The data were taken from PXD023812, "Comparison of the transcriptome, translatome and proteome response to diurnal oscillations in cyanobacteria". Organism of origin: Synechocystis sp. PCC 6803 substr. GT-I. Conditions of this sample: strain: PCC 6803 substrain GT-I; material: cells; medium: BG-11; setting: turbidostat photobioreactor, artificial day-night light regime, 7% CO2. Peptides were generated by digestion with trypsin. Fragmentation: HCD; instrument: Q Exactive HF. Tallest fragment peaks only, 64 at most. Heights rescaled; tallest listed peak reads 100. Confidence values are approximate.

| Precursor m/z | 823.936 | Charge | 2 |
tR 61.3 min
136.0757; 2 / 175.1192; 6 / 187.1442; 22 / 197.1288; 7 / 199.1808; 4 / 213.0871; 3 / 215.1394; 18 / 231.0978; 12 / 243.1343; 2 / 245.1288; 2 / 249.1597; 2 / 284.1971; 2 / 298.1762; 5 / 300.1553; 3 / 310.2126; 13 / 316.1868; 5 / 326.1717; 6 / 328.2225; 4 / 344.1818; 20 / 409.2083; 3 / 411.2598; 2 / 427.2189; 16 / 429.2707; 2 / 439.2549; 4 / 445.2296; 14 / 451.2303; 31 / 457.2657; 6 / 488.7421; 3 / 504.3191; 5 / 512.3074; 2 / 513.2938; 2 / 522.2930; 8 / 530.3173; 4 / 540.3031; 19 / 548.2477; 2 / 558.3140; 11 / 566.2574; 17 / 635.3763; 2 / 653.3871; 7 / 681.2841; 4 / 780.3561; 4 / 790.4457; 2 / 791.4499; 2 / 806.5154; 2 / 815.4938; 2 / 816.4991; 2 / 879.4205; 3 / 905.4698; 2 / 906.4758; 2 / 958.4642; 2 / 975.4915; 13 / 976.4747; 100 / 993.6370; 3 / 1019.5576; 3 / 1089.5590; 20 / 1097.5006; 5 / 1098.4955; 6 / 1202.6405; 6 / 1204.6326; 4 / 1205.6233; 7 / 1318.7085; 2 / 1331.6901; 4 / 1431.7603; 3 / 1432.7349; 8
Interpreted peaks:
976.4747  y8+
451.2303  y3+
187.1442  a2+
344.1818  int ITE
1089.5590  y9+
540.3031  b5-H2O+
215.1394  b2+
566.2574  y4+
427.2189  b4-H2O+
445.2296  b4+
310.2126  int LPV
231.0978  int TE
558.3140  b5+
1432.7349  y12+
197.1288  b2-H2O+
653.3871  b6-H2O+
326.1717  int ITE-H2O
457.2657  int ITEL
175.1192  y1+
1202.6405  y10+
298.1762  b3-H2O+
316.1868  b3+
530.3173  a5+
681.2841  y5+
1331.6901  y11+
780.3561  y6+
488.7421  y8++
213.0871  int TE-H2O
879.4205  y7+
548.2477  y4-H2O+
958.4642  y8-H2O+
243.1343  int EL
Possible identities:
1. TITELLPVVDN[Deamidated]FER - near certain
Formula: C74H119N17O25; Calculated monoisotopic mass: 1645.8563 Da; Bonds covered: 11 of 13; Taxon: Synechocystis sp.; Precursor neutral mass: 1645.857 Da; Residues whose order the peaks leave open: T1-I2, F12-E13